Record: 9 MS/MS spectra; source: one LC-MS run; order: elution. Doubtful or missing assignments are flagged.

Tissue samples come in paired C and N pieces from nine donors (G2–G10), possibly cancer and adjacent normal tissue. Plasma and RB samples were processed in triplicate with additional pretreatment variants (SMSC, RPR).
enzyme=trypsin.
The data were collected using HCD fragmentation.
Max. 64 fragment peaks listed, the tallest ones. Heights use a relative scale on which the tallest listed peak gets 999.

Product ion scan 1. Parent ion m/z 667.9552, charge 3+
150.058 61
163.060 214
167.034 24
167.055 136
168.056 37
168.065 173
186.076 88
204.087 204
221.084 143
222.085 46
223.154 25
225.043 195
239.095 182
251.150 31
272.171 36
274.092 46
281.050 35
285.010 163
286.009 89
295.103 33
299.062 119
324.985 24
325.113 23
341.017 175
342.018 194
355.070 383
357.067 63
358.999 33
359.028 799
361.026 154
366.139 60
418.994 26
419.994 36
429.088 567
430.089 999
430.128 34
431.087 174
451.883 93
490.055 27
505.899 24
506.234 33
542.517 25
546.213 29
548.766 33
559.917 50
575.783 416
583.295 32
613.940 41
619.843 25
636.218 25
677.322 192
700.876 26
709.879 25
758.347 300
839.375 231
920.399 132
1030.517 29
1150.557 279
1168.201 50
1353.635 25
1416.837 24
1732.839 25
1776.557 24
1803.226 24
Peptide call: HLN[Glycan:HexNAc2Hex4]SSHPR (very likely)
Bond coverage: 3 of 7
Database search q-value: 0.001
Order not fixed by the main ion series: H1-L2, S4-H6, P7-R8
Interpreted peaks: 272.17 y2 +PR, 583.30 y5 +SSH, 251.15 b2 +HL, 223.15 a2, 168.07 HexNAc-2H2O, 186.08 HexNAc-H2O, 204.09 HexNAc, 366.14 HexHexNAc, 451.88 Y2+++, 505.90 Y3+++, 559.92 Y4+++, 575.78 Y1++, 613.94 Y5+++, 677.32 Y2++, 758.35 Y3++, 839.38 Y4++, 920.40 Y5++, 1150.56 Y1, 1353.64 Y2, 506.23 Y3+++ 13C

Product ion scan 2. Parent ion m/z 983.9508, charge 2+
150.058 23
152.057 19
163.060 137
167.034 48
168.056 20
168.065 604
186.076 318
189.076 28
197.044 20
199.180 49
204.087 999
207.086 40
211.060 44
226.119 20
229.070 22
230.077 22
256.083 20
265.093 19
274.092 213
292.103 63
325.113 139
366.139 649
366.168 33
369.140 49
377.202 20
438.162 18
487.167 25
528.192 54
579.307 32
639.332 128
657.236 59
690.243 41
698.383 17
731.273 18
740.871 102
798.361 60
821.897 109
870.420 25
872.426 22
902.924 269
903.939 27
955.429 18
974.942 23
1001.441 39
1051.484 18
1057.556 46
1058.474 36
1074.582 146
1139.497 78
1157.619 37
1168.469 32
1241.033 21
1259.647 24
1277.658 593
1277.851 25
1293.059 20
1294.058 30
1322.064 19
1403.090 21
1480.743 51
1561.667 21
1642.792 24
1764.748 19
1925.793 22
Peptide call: unidentified

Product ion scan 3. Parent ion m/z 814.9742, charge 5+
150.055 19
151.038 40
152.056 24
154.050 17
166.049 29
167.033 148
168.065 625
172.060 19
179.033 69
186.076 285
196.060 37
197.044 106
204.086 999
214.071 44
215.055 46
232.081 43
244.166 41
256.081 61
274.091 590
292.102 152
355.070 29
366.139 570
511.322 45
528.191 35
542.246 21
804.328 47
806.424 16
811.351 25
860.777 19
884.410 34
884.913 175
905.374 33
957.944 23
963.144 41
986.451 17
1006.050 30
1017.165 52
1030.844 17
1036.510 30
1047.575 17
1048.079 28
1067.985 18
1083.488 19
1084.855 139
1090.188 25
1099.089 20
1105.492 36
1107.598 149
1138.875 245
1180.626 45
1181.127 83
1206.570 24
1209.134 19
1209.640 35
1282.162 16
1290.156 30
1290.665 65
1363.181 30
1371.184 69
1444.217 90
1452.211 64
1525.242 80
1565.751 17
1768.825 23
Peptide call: no reliable match

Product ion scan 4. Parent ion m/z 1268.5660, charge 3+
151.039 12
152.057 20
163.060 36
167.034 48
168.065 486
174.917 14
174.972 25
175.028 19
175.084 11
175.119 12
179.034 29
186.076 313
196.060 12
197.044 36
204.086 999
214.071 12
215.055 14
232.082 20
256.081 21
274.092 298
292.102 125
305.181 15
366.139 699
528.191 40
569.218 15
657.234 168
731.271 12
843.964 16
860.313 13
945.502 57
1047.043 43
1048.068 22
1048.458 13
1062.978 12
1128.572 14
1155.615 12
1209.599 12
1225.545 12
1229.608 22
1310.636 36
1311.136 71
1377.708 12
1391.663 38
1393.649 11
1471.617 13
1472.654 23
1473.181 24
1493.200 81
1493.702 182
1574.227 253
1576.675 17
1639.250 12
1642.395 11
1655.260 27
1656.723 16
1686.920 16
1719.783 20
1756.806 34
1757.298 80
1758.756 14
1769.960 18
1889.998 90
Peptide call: unknown

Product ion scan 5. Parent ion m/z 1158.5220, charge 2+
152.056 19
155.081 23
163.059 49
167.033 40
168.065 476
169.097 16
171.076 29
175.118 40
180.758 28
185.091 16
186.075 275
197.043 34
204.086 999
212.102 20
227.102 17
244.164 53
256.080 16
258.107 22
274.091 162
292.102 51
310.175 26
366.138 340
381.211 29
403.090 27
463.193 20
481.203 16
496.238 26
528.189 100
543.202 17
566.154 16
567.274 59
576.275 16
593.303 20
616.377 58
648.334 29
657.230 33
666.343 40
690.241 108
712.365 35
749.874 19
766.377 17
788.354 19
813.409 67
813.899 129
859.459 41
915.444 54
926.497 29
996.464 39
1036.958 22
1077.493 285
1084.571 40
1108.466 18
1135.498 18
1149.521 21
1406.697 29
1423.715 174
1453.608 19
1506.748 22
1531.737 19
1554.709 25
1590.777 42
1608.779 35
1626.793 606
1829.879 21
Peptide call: AGPNGTLFVADAYK plus an N-glycan near 892 Da; its composition is open (very likely)
Interpreted peaks: 310.18 y2 +YK, 381.21 y3 +A, 496.24 y4 +D, 567.27 y5 +A, 666.34 y6 +V, 813.41 y7 +F, 926.50 y8 +L, 1084.57 y10 +GT, 648.33 y12++ +PN, 481.20 b6-NH3, 593.30 b7-H2O, 168.07 HexNAc-2H2O, 186.08 HexNAc-H2O, 204.09 HexNAc, 366.14 HexHexNAc, 528.19 Hex2HexNAc, 712.37 Y0++, 813.90 Y1++, 915.44 Y2++, 996.46 Y3++, 1077.49 Y4++, 1423.72 Y0, 1626.79 Y1, 1829.88 Y2, 155.08 internal GP, 212.10 internal PN, 258.11 internal ADA

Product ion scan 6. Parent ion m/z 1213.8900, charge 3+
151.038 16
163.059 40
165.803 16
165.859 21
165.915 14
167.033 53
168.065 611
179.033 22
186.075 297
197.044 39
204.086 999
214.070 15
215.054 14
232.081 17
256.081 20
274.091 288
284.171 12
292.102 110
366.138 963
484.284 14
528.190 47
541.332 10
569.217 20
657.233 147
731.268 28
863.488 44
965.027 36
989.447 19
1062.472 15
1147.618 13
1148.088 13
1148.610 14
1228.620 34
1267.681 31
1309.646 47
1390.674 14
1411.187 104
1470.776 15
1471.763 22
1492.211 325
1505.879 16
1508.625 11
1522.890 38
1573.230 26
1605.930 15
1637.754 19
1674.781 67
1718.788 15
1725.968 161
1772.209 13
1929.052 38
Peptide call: VVTVAALGTN[Glycan:HexNAc5Hex5NeuAc1]ISIHK (very likely)
Bond coverage: 3 of 14
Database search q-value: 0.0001
Order not fixed by the main ion series: V1-A6, L7-I11, S12-I13, H14-K15
Interpreted peaks: 284.17 y2 +HK, 484.28 y4 +SI, 541.33 b6, 168.07 HexNAc-2H2O, 186.08 HexNAc-H2O, 204.09 HexNAc, 274.09 NeuAc-H2O, 292.10 NeuAc, 366.14 HexHexNAc, 528.19 Hex2HexNAc, 657.23 HexHexNAcNeuAc, 863.49 Y1++, 965.03 Y2++, 1522.89 Y0, 1725.97 Y1, 1929.05 Y2

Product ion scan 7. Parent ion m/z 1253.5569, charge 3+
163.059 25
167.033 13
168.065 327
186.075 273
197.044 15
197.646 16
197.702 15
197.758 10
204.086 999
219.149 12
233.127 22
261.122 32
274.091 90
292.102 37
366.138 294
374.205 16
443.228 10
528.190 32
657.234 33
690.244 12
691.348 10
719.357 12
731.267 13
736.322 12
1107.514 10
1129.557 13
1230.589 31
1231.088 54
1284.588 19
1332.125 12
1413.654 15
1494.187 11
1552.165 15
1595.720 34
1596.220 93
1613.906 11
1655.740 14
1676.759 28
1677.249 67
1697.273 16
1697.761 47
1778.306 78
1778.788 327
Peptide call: unassigned

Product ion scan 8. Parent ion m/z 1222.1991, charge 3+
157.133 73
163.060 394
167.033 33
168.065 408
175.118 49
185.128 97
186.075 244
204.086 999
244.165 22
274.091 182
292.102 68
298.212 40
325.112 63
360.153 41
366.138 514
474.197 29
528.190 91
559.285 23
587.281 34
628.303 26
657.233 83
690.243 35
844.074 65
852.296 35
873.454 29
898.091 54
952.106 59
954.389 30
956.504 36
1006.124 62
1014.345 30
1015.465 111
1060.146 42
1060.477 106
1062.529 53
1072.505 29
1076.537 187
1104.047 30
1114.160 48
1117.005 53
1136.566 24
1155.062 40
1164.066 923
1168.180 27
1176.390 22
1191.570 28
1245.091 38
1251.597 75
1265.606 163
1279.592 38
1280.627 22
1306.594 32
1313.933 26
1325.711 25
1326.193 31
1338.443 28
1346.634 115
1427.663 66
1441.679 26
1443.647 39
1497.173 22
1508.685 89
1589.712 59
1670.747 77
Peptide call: ALLPFDNLHDDPC[Carbamidomethyl]LLTNR plus an N-glycan near 1541 Da; its composition is open (very likely)
Interpreted peaks: 175.12 y1 +R, 873.45 y7, 185.13 b2 +AL, 298.21 b3 +L, 1136.57 b10, 1251.60 b11 +D, 1508.69 b13 +PC[Carbamidomethyl], 157.13 a2, 168.07 HexNAc-2H2O, 186.08 HexNAc-H2O, 204.09 HexNAc, 366.14 HexHexNAc, 528.19 Hex2HexNAc, 844.07 Y2+++, 898.09 Y3+++, 952.11 Y4+++, 1006.12 Y5+++, 1062.53 Y0++, 1164.07 Y1++, 1265.61 Y2++, 1346.63 Y3++, 1427.66 Y4++, 360.15 internal PFD, 474.20 internal PFDN, 587.28 internal PFDNL

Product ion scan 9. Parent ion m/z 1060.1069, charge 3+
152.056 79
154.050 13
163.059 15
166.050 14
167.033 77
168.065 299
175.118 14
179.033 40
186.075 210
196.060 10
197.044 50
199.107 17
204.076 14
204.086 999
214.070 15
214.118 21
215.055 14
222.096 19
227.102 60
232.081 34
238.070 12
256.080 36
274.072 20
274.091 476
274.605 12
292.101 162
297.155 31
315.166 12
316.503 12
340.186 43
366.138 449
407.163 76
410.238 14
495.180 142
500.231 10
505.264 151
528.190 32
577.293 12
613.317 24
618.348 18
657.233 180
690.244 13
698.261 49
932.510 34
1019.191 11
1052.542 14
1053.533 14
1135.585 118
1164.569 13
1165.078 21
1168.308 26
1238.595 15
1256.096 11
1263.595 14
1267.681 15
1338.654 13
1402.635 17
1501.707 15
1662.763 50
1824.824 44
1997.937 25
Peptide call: N[Glycan:HexNAc5Hex4NeuAc2]VTLPEIF (very likely)
Bond coverage: 3 of 7
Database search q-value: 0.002
Order not fixed by the main ion series: N1-V2, P5-F8
Interpreted peaks: 505.26 y4, 618.35 y5 +L, 214.12 b2 +NV, 315.17 b3 +T, 297.16 b3-H2O, 410.24 b4-H2O, 168.07 HexNAc-2H2O, 186.08 HexNAc-H2O, 204.09 HexNAc, 274.09 NeuAc-H2O, 292.10 NeuAc, 366.14 HexHexNAc, 528.19 Hex2HexNAc, 657.23 HexHexNAcNeuAc, 932.51 Y0, 1135.59 Y1, 1338.65 Y2, 1662.76 Y4, 1824.82 Y5, 199.11 internal PE-CO, 227.10 internal PE, 340.19 internal LPE